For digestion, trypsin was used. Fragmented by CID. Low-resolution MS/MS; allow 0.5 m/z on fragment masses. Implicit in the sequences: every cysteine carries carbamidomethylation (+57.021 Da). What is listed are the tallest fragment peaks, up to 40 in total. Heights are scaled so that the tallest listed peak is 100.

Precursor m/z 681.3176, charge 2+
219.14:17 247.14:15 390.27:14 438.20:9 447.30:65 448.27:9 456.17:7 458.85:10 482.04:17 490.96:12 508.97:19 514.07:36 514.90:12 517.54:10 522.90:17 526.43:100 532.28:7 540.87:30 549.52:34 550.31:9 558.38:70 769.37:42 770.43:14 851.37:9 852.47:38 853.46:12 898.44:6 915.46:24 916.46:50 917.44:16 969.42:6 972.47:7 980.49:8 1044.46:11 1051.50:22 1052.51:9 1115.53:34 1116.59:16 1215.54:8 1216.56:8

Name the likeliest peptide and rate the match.
FVAQM(ox)NAHGGGEK
Certainty: 99%

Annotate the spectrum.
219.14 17 a(2)
247.14 15 b(2)
390.27 14 y(4)
438.20 9 unknown
447.30 65 y(5)
448.27 9 y(5) iso1
456.17 7 unknown
458.85 10 y(9)++
482.04 17 unknown
490.96 12 unknown
508.97 19 unknown
514.07 36 unknown
514.90 12 unknown
517.54 10 unknown
522.90 17 y(10)++
526.43 100 unknown
532.28 7 unknown
540.87 30 unknown
549.52 34 y(11)-H2O++
550.31 9 unknown
558.38 70 y(11)++
769.37 42 y(8)
770.43 14 y(8) iso1
851.37 9 unknown
852.47 38 unknown
853.46 12 unknown
898.44 6 unknown
915.46 24 b(8)
916.46 50 y(9)
917.44 16 y(9) iso1
969.42 6 unknown
972.47 7 b(9)
980.49 8 unknown
1044.46 11 y(10)
1051.50 22 unknown
1052.51 9 unknown
1115.53 34 y(11)
1116.59 16 y(11) iso1
1215.54 8 b(12)
1216.56 8 b(12) iso1

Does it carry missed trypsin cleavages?
Missed cleavages: none.

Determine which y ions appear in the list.
y4, y5, y8, y9, y10 and y11.

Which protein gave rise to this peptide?
ABC transporter substrate-binding protein (B9G79_02405, A0A1Z3N540, Bdellovibrio bacteriovorus), residues 197 to 209.

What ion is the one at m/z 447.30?
What appears at m/z 447.30 is y(5), namely the last 5 residues (GGGEK), charge 1+.